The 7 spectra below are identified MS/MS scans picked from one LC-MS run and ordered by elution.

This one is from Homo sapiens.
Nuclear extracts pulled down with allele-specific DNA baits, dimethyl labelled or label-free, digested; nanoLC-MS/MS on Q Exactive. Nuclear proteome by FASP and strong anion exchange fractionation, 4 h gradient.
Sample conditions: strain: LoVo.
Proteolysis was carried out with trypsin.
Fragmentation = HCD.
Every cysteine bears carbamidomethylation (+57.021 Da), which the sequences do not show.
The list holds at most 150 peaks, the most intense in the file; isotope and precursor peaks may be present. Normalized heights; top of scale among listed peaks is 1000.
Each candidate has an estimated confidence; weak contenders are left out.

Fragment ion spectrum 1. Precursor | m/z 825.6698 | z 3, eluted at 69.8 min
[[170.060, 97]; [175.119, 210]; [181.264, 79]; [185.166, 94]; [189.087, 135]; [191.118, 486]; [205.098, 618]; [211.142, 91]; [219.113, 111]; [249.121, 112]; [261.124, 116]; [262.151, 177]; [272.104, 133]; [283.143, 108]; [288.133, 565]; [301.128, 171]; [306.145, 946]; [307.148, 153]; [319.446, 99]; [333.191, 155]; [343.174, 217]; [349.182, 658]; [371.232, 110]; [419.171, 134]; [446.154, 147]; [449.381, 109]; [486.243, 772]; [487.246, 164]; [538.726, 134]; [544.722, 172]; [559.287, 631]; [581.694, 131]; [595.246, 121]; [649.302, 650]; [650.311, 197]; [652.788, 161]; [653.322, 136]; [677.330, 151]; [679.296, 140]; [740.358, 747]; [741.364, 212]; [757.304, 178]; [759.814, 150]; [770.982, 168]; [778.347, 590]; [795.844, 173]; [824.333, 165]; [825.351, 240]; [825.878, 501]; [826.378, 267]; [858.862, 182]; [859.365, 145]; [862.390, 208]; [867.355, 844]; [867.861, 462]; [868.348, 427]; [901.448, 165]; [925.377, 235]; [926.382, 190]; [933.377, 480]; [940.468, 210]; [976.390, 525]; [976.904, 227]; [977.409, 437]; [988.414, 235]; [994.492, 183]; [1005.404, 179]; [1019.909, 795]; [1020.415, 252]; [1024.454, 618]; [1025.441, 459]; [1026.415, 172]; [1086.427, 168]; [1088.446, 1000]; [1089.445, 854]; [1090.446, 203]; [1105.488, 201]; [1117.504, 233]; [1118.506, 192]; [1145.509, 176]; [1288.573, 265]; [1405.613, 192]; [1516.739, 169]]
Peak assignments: 175.119 -> y(1) +R, 262.151 -> y(2) +S, 349.182 -> y(3) +S, 486.243 -> y(4) +H, 649.302 -> y(5) +Y, 778.347 -> y(6) +E, 925.377 -> y(7) +M(+15.99), 1088.446 -> y(8) +Y, 544.722 -> y(8)++, 1288.573 -> y(10) +TV, 759.814 -> y(12)++ +DD, 867.355 -> y(15)++ +SGA, 976.390 -> y(17)++ +SM, 1019.909 -> y(18)++ +S, 205.098 -> b(2) +FG, 306.145 -> b(3) +T, 1024.454 -> y(8)-CH4SO, 288.133 -> b(3)-H2O, 419.171 -> b(4)-H2O, 301.128 -> int(YH), 307.148 -> b(3) isotope, 487.246 -> y(4) isotope, 650.311 -> y(5) isotope, 867.861 -> y(15)++ isotope, 926.382 -> y(7) isotope, 1020.415 -> y(18)++ isotope, 1089.445 -> y(8) isotope, 1090.446 -> y(8) 2nd isotope
Candidate: FGTMSSMSGADDTVYM(+15.99)EYHSSR, secure
Explained intensity: 52%
Stretches of unproven order: F1-G2, S6-M7, S8-A10, T13-V14

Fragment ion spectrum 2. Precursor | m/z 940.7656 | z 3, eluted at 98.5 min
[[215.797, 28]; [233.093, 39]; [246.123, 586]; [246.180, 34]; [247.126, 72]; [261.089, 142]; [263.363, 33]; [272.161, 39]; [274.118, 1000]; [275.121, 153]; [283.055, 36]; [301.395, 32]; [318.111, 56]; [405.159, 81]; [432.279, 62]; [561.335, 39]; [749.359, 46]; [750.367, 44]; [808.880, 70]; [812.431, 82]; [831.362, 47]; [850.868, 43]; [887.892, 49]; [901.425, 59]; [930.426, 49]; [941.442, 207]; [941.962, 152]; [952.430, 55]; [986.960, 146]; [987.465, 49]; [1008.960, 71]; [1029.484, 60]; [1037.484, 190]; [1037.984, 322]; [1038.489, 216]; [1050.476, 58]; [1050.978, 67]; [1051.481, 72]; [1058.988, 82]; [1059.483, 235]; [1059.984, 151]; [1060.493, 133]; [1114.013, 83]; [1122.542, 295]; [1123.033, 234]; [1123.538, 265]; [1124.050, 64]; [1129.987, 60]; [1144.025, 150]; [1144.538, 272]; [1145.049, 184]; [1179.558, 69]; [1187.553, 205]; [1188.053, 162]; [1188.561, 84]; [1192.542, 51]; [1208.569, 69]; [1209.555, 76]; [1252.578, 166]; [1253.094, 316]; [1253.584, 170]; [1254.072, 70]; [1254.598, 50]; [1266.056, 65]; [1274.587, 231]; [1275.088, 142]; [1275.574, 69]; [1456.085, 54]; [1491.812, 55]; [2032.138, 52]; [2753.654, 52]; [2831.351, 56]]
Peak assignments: 246.180 -> y(2) +VK, 432.279 -> y(4) +SV, 561.335 -> y(5) +E, 812.431 -> y(7) +HN, 808.880 -> y(13)++, 930.426 -> y(15)++ +QD, 986.960 -> y(16)++ +L, 1037.484 -> y(17)++ +T, 1122.542 -> y(19)++ +GL, 1252.578 -> y(21)++ +ME, 272.161 -> y(5)-H2O++, 1114.013 -> y(19)-NH3++, 318.111 -> int(MEG), 987.465 -> y(16)++ isotope, 1037.984 -> y(17)++ isotope, 1038.489 -> y(17)++ 2nd isotope
Candidate: (+43.01)-SWMEGLTLQDYSEHCKHNESVVK, probable
Explained intensity: 21%
Stretches of unproven order: S1-W2, M3-E4, G5-L6, Q9-D10, Y11-K16, H17-N18, S20-V21, V22-K23

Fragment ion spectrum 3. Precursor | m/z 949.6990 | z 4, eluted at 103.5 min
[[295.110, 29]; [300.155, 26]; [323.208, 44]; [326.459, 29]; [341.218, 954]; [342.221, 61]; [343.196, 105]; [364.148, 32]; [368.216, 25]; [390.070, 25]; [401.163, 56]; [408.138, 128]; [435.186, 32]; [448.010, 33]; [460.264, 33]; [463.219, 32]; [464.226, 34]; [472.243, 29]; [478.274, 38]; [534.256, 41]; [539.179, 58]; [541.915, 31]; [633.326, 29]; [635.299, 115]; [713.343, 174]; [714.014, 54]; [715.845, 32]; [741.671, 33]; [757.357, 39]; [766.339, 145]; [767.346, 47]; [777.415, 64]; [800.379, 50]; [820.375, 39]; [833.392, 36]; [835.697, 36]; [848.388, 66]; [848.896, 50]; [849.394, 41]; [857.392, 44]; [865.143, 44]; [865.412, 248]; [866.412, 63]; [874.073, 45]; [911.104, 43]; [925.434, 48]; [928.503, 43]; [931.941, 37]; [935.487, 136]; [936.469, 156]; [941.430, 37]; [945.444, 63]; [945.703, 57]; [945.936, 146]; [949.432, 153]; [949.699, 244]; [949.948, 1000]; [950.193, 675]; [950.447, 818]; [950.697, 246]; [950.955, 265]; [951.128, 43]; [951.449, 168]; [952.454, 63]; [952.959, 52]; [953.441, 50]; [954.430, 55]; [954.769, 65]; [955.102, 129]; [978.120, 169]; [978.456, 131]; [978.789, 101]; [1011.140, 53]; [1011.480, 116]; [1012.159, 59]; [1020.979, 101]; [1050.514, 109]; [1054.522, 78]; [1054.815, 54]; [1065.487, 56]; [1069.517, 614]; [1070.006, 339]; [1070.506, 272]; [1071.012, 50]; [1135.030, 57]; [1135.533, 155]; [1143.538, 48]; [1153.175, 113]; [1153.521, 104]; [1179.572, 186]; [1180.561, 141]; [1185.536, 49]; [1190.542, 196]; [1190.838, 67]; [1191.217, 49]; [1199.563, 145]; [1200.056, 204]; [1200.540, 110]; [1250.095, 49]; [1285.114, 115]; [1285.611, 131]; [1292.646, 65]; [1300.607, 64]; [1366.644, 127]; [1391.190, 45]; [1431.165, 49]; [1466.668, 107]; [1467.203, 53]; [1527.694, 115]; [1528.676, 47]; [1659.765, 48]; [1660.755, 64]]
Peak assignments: 341.218 -> y(3) +PPK, 478.274 -> y(4) +H, 777.415 -> y(7) +GEI, 935.487 -> y(9) +AS, 1050.514 -> y(10) +D, 1179.572 -> y(11) +E, 1292.646 -> y(12) +L, 1020.979 -> y(20)++, 1069.517 -> y(21)++ +P, 713.343 -> y(21)+++, 1135.030 -> y(22)++ +M, 1199.563 -> y(23)++ +E, 911.104 -> y(26)+++ +YAV, 343.196 -> b(3) +VKD, 472.243 -> b(4) +E, 635.299 -> b(5) +Y, 766.339 -> b(6) +M, 865.412 -> b(7) +V, 1065.487 -> b(9) +AE, 1527.694 -> b(13), 741.671 -> b(20)+++, 1431.165 -> b(26)++, 954.430 -> b(26)+++, 1466.668 -> b(27)++ +A, 978.120 -> b(27)+++, 1659.765 -> b(31)++, 323.208 -> y(3)-H2O, 460.264 -> y(4)-H2O, 1190.542 -> y(23)-H2O++, 848.388 -> b(7)-NH3, 1300.607 -> b(24)-NH3++, 945.444 -> precursor-NH3++++, 949.699 -> precursor++++, 295.110 -> int(YM), 300.155 -> int(VAE), 364.148 -> int(AEY), 408.138 -> int(DEY), 435.186 -> int(AEYA), 463.219 -> int(VAEY), 539.179 -> int(DEYM), 342.221 -> y(3) isotope, 767.346 -> b(6) isotope, 849.394 -> b(7)-NH3 isotope, 866.412 -> b(7) isotope, 945.703 -> precursor-NH3++++ isotope, 949.948 -> precursor++++ isotope, 950.193 -> precursor++++ 2nd isotope, 950.447 -> precursor++++ 3rd isotope, 954.769 -> b(26)+++ isotope, 955.102 -> b(26)+++ 2nd isotope, 978.456 -> b(27)+++ isotope, 978.789 -> b(27)+++ 2nd isotope, 1200.056 -> y(23)++ isotope
Candidate: VKDEYMVAEYAVEMPHSSVGGSHLEDASGEIHPPK, secure
Explained intensity: 64%
Stretches of unproven order: V1-D3, A8-E9, Y10-V12, H16-G20, G21-H23, G29-I31, P33-K35

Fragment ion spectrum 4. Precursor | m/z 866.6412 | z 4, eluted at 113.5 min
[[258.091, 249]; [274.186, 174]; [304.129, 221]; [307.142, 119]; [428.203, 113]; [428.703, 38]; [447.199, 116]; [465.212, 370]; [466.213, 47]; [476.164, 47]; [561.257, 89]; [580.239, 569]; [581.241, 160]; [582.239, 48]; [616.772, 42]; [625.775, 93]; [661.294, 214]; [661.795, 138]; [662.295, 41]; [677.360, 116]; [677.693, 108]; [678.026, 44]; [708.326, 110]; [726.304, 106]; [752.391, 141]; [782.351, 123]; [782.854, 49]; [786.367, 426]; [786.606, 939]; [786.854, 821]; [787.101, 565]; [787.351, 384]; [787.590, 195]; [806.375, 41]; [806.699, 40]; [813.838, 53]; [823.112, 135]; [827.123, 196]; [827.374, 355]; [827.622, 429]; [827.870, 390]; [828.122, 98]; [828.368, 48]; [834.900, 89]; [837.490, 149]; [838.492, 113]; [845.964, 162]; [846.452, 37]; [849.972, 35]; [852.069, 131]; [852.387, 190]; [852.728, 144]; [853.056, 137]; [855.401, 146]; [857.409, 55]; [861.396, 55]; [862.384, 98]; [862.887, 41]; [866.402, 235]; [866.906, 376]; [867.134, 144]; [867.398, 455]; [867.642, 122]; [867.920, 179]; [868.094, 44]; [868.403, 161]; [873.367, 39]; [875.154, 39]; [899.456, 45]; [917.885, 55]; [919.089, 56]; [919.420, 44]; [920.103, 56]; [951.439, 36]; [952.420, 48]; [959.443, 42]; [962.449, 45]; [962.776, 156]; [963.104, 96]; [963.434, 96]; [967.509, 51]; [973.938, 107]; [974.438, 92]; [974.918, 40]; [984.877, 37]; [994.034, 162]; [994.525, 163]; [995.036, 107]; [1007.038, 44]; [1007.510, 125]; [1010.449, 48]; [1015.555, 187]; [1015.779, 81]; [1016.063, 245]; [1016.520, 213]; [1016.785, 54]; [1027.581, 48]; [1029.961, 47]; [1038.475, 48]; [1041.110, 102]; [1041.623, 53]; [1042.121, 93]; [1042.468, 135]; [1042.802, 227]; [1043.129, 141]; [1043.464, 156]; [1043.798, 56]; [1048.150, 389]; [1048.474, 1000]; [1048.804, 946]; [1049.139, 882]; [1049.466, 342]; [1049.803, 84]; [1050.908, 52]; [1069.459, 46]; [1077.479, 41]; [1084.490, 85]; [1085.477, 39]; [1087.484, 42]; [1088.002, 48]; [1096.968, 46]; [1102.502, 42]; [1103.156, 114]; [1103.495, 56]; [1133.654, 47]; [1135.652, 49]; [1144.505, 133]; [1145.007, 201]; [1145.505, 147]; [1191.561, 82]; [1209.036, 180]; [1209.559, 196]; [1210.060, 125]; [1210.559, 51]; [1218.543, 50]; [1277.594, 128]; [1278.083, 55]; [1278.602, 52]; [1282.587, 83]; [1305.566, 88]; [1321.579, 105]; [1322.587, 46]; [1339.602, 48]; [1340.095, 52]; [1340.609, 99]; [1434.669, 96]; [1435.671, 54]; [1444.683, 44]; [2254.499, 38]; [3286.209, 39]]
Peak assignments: 307.142 -> y(2) +CK, 465.212 -> y(4) +GT, 580.239 -> y(5) +N(+0.98), 708.326 -> y(6) +K, 855.401 -> y(7) +F, 428.203 -> y(7)++, 1084.490 -> y(9) +ND, 834.900 -> y(14)++, 973.938 -> y(16)++ +YD, 1209.036 -> y(21)++, 806.375 -> y(21)+++, 1277.594 -> y(22)++ +H, 852.069 -> y(22)+++, 962.449 -> y(25)+++ +MSL, 1015.779 -> y(26)+++ +C, 1048.150 -> y(27)+++ +P, 1102.502 -> y(28)+++ +Y, 827.123 -> y(28)++++, 447.199 -> y(4)-H2O, 952.420 -> y(8)-H2O, 1434.669 -> y(25)-NH3++, 304.129 -> b(3)-H2O, 862.384 -> precursor-NH3++++, 476.164 -> int(PCMS), 726.304 -> int(PCMSLH), 428.703 -> y(7)++ isotope, 466.213 -> y(4) isotope, 581.241 -> y(5) isotope, 582.239 -> y(5) 2nd isotope, 827.374 -> y(28)++++ isotope, 827.622 -> y(28)++++ 2nd isotope, 827.870 -> y(28)++++ 3rd isotope, 974.438 -> y(16)++ isotope
Candidate: ASYPCMSLHGGIDQYDRDSIINDFKN(+0.98)GTCK, probable
Explained intensity: 23%
Stretches of unproven order: A1-S2, M6-L8, G10-Q14, Y15-D16, R17-I21, N22-D23, G27-T28, C29-K30

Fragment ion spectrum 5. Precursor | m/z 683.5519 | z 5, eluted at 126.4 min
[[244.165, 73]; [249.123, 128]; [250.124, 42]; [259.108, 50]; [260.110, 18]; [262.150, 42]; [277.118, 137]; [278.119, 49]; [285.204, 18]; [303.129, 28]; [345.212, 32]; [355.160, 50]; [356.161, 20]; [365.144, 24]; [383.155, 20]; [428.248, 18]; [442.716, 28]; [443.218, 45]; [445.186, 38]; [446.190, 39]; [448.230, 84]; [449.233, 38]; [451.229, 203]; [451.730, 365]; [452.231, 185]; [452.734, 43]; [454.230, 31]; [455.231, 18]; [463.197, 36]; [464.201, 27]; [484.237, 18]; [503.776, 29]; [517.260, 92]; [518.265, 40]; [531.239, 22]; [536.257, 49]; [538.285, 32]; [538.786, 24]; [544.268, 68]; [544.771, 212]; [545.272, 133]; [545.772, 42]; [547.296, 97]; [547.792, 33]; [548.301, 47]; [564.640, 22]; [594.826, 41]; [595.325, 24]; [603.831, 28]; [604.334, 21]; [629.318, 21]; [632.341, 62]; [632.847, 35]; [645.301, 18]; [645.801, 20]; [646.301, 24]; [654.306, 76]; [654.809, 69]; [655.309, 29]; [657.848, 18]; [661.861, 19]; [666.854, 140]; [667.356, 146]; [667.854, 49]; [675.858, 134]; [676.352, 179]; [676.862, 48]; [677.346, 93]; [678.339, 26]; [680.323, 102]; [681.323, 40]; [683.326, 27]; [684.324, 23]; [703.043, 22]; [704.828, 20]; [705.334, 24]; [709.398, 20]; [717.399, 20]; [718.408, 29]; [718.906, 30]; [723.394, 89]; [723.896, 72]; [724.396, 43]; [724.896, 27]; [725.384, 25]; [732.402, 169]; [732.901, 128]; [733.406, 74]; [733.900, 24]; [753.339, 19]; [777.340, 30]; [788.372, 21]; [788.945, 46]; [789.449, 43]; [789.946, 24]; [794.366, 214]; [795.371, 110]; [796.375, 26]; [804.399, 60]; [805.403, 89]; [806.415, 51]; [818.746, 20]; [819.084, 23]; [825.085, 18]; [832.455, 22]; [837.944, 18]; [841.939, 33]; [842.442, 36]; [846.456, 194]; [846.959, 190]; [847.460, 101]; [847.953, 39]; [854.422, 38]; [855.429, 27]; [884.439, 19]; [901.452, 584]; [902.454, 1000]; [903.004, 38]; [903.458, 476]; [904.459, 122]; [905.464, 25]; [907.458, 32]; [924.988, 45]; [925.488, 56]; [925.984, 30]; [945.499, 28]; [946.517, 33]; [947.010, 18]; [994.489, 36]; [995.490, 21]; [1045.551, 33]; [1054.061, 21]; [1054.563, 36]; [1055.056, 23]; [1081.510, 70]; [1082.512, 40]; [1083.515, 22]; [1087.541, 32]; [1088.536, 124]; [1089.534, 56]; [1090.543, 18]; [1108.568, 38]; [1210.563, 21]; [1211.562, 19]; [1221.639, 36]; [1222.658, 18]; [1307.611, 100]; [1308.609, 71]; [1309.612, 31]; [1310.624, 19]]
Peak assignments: 244.165 -> y(2) +PK, 345.212 -> y(3) +T, 517.260 -> y(5) +GD, 680.323 -> y(6) +Y, 794.366 -> y(7) +N, 907.458 -> y(8) +I, 454.230 -> y(8)++, 994.489 -> y(9) +S, 1081.510 -> y(10) +S, 1210.563 -> y(11) +E, 1307.611 -> y(12) +P, 654.306 -> y(12)++, 704.828 -> y(13)++ +T, 285.204 -> b(2) +KR, 503.776 -> b(9)++, 547.296 -> b(10)++ +S, 603.831 -> b(11)++ +I, 632.341 -> b(12)++ +G, 675.858 -> b(13)++ +S, 732.402 -> b(14)++ +L, 788.945 -> b(15)++ +L, 846.456 -> b(16)++ +D, 564.640 -> b(16)+++, 903.004 -> b(17)++ +I, 946.517 -> b(18)++ +S, 1054.061 -> b(20)++ +NT, 703.043 -> b(20)+++, 443.218 -> y(4)-NH3, 777.340 -> y(7)-NH3, 645.301 -> y(12)-H2O++, 645.801 -> y(12)-NH3++, 753.339 -> y(14)-NH3++, 262.150 -> b(5)-NH3++, 538.285 -> b(10)-H2O++, 594.826 -> b(11)-H2O++, 666.854 -> b(13)-H2O++, 667.356 -> b(13)-NH3++, 723.394 -> b(14)-H2O++, 1045.551 -> b(20)-NH3++, 303.129 -> int(SNT), 518.265 -> y(5) isotope, 538.786 -> b(10)-H2O++ isotope, 547.792 -> b(10)++ isotope, 595.325 -> b(11)-H2O++ isotope, 604.334 -> b(11)++ isotope, 632.847 -> b(12)++ isotope, 646.301 -> y(12)-NH3++ isotope, 654.809 -> y(12)++ isotope, 655.309 -> y(12)++ 2nd isotope, 667.854 -> b(13)-NH3++ isotope, 681.323 -> y(6) isotope, 705.334 -> y(13)++ isotope, 723.896 -> b(14)-H2O++ isotope, 724.396 -> b(14)-H2O++ 2nd isotope, 724.896 -> b(14)-H2O++ 3rd isotope, 732.901 -> b(14)++ isotope, 733.406 -> b(14)++ 2nd isotope, 789.449 -> b(15)++ isotope, 789.946 -> b(15)++ 2nd isotope, 795.371 -> y(7) isotope, 796.375 -> y(7) 2nd isotope, 846.959 -> b(16)++ isotope, 847.460 -> b(16)++ 2nd isotope, 995.490 -> y(9) isotope, 1054.563 -> b(20)++ isotope, 1082.512 -> y(10) isotope, 1083.515 -> y(10) 2nd isotope, 1211.562 -> y(11) isotope, 1308.609 -> y(12) isotope, 1309.612 -> y(12) 2nd isotope, 1310.624 -> y(12) 3rd isotope
Candidate: KRPSAEHSLSIGSLLDISNTPESSINYGDTPK, secure
Explained intensity: 40%
Stretches of unproven order: K1-R2, P3-L9, G28-D29, P31-K32
Looks chimeric with: EFWPQEVWSR, 2+, precursor 682.33. Ions: 277.118 -> b(2), 448.230 -> y(3), 463.197 -> b(3), 804.399 -> y(6), 901.452 -> y(7)

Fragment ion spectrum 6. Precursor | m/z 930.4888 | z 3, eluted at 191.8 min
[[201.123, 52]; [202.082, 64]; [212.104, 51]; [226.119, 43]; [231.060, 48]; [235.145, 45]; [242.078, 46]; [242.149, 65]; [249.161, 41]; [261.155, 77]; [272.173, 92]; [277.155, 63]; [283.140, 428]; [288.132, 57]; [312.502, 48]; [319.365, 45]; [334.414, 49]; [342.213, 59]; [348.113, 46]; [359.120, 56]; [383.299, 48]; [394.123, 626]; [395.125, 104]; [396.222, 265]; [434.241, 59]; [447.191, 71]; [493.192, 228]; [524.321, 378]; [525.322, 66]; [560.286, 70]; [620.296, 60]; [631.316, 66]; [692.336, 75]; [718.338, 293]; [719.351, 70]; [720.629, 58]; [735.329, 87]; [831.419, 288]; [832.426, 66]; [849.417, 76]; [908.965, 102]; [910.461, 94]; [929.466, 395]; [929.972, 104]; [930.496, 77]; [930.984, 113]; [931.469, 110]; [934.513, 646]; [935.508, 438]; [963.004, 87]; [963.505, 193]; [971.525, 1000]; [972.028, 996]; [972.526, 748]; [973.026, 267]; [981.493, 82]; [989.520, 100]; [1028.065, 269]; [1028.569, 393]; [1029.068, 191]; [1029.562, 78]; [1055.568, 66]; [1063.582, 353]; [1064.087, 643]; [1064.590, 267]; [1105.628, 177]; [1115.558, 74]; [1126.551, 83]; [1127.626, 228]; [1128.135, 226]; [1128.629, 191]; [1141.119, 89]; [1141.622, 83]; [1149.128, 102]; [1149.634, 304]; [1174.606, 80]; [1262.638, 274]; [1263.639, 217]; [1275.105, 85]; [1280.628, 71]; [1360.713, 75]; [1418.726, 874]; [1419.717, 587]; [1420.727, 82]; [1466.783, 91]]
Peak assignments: 261.155 -> y(3) +GGK, 631.316 -> y(6) +QNQ, 1174.606 -> y(11), 1418.726 -> y(13) +PF, 971.525 -> y(18)++, 1028.065 -> y(19)++ +L, 1063.582 -> y(20)++ +A, 1149.128 -> y(21)++ +K(+43.01), 231.060 -> b(2) +DD, 394.123 -> b(3) +Y, 493.192 -> b(4) +V, 735.329 -> b(6) +K(+43.01)A, 963.004 -> y(18)-NH3++, 201.123 -> int(LS), 242.149 -> int(QL), 283.140 -> int(PGQ), 342.213 -> int(VK(+43.01)A), 396.222 -> int(LPGQ), 434.241 -> int(YVK(+43.01)), 524.321 -> int(PGQLK), 395.125 -> b(3) isotope, 525.322 -> int(PGQLK) isotope, 963.505 -> y(18)-NH3++ isotope, 972.028 -> y(18)++ isotope, 972.526 -> y(18)++ 2nd isotope, 973.026 -> y(18)++ 3rd isotope, 1028.569 -> y(19)++ isotope, 1029.068 -> y(19)++ 2nd isotope, 1029.562 -> y(19)++ 3rd isotope, 1064.087 -> y(20)++ isotope, 1064.590 -> y(20)++ 2nd isotope
Candidate: DDYVK(+43.01)ALPGQLKPFETLLSQNQGGK, secure
Explained intensity: 56%
Stretches of unproven order: P8-K12, P13-F14, E15-S19, Q20-Q22, G23-K25

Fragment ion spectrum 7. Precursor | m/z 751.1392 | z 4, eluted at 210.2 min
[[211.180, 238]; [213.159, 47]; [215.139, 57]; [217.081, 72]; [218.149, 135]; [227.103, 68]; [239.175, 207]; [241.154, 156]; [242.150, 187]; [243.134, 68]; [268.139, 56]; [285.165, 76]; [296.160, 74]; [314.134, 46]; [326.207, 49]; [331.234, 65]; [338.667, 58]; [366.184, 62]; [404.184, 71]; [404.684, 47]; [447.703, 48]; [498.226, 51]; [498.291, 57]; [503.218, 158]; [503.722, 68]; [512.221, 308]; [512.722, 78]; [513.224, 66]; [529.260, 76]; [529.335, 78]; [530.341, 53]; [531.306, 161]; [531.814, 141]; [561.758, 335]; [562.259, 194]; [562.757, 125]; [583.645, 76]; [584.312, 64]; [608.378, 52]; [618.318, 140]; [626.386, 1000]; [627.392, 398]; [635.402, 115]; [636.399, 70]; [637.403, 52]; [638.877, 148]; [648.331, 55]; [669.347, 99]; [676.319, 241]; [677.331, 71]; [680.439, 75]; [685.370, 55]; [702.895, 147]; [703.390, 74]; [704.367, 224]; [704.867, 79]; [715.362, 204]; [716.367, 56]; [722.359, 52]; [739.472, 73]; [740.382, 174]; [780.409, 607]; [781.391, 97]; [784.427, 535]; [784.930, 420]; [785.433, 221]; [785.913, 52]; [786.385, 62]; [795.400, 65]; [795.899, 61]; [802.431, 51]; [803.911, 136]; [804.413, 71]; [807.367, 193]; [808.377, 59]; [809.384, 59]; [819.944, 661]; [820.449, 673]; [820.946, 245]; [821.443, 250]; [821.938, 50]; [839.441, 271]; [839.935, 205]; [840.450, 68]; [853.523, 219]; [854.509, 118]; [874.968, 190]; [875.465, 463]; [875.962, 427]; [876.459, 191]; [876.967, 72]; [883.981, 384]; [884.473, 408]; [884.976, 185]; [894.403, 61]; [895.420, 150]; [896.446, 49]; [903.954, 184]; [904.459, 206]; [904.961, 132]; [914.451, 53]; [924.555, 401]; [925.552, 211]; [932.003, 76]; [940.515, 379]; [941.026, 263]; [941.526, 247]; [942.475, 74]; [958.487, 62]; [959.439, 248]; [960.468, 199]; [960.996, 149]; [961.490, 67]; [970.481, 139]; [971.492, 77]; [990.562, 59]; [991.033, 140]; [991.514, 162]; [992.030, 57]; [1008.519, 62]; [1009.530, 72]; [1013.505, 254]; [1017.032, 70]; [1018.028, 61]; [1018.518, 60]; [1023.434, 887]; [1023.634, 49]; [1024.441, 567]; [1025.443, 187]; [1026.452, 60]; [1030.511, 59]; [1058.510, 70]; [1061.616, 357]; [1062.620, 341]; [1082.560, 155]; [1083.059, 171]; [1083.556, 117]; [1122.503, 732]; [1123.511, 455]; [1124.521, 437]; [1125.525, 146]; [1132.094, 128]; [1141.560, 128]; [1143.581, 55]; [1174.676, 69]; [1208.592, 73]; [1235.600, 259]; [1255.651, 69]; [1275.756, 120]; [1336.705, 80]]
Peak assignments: 218.149 -> y(2) +AK, 331.234 -> y(3) +L, 529.335 -> y(5) +PT, 626.386 -> y(6) +P, 739.472 -> y(7) +L, 853.523 -> y(8) +N, 924.555 -> y(9) +A, 1061.616 -> y(10) +H, 531.306 -> y(10)++, 1174.676 -> y(11) +L, 1275.756 -> y(12) +T, 702.895 -> y(13)++ +E, 784.427 -> y(14)++ +Y, 819.944 -> y(15)++ +A, 883.981 -> y(16)++ +Q, 940.515 -> y(17)++ +I, 958.487 -> y(25)+++, 285.165 -> b(2) +QR, 529.260 -> b(4) +PM(+15.99), 676.319 -> b(5) +F, 338.667 -> b(5)++, 807.367 -> b(6) +M, 404.184 -> b(6)++, 894.403 -> b(7) +S, 447.703 -> b(7)++, 1023.434 -> b(8) +E, 512.221 -> b(8)++, 1122.503 -> b(9) +V, 561.758 -> b(9)++, 1235.600 -> b(10) +I, 608.378 -> y(6)-H2O, 874.968 -> y(16)-H2O++, 875.465 -> y(16)-NH3++, 932.003 -> y(17)-NH3++, 268.139 -> b(2)-NH3, 959.439 -> b(8)-CH4SO, 503.218 -> b(8)-H2O++, 1058.510 -> b(9)-CH4SO, 648.331 -> a(5), 213.159 -> int(VI), 215.139 -> int(TL), 217.081 -> int(SE), 242.150 -> int(IQ), 296.160 -> int(PPT), 404.684 -> b(6)++ isotope, 503.722 -> b(8)-H2O++ isotope, 512.722 -> b(8)++ isotope, 513.224 -> b(8)++ 2nd isotope, 530.341 -> y(5) isotope, 562.259 -> b(9)++ isotope, 562.757 -> b(9)++ 2nd isotope, 627.392 -> y(6) isotope, 784.930 -> y(14)++ isotope, 785.433 -> y(14)++ 2nd isotope, 808.377 -> b(6) isotope, 809.384 -> b(6) 2nd isotope, 820.449 -> y(15)++ isotope, 820.946 -> y(15)++ 2nd isotope, 821.443 -> y(15)++ 3rd isotope, 875.962 -> y(16)-NH3++ isotope, 876.459 -> y(16)-NH3++ 2nd isotope, 876.967 -> y(16)-NH3++ 3rd isotope, 925.552 -> y(9) isotope, 1024.441 -> b(8) isotope, 1025.443 -> b(8) 2nd isotope, 1026.452 -> b(8) 3rd isotope, 1062.620 -> y(10) isotope, 1123.511 -> b(9) isotope, 1124.521 -> b(9) 2nd isotope, 1125.525 -> b(9) 3rd isotope
Candidate: QRPM(+15.99)FMSEVIQAYETLHANLPPTLAK, probable
Explained intensity: 63%
Stretches of unproven order: P3-M4, P22-T23, A25-K26